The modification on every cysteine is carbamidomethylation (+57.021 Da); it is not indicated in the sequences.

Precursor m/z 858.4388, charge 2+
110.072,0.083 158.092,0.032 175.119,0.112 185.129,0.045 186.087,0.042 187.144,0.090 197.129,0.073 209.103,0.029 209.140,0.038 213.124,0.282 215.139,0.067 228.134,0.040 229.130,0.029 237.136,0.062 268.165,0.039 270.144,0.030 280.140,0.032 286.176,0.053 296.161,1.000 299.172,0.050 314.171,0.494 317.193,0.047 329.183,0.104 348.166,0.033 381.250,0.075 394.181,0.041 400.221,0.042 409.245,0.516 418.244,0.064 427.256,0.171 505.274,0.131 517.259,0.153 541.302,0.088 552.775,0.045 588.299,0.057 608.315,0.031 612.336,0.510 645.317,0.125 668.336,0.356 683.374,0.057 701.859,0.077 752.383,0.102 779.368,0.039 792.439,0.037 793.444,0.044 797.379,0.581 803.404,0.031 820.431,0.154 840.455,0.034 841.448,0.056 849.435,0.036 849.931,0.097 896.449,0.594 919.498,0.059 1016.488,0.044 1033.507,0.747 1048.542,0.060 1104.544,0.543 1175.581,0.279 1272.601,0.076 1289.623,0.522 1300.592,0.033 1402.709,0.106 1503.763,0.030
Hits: {"(ac)-GITINAAHVEYSTAAR": "very high, 99%"}
Calculated monoisotopic mass: 1714.8638 Da
Organism: Homo sapiens
Peak identities: b(3)-H2O (296.161); y(9) (1033.507); y(8) (896.449); y(7) (797.379); y(10) (1104.544); y(12) (1289.623); b(4)-H2O (409.245); b(6) (612.336); b(3) (314.171); y(6) (668.336); b(2) (213.124); y(11) (1175.581); b(4) (427.256); b(8) (820.431); y(9)²⁺ (517.259); y(5) (505.274); y(12)²⁺ (645.317); y(1) (175.119); y(13) (1402.709); int TIN (329.183); y(14)²⁺ (752.383); p-NH3²⁺ (849.931); int IT-CO (187.144); b(5) (541.302); H immonium (110.072); y(13)²⁺ (701.859); y(12)-NH3 (1272.601); int IT-H2O (197.129); int IT (215.139); y(4) (418.244); int HV (237.136); b(10) (1048.542); b(9) (919.498); b(7) (683.374); y(11)²⁺ (588.299); a(3) (286.176); int INA (299.172); y(3) (317.193); y(10)²⁺ (552.775); a(2) (185.129); y(9)-NH3 (1016.488); int NA (186.087); int TINA (400.221); int NAAH (394.181); int IN (228.134); y(7)-H2O (779.368); int HV-CO (209.140); a(8) (792.439); p-H2O²⁺ (849.435); int AAH (280.140); y(1)-NH3 (158.092); b(8)-NH3 (803.404); y(14) (1503.763); y(2)-NH3 (229.130); int AH (209.103)

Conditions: The sample is from Homo sapiens. The peptides come from proteins digested with trypsin. Fragmentation = HCD.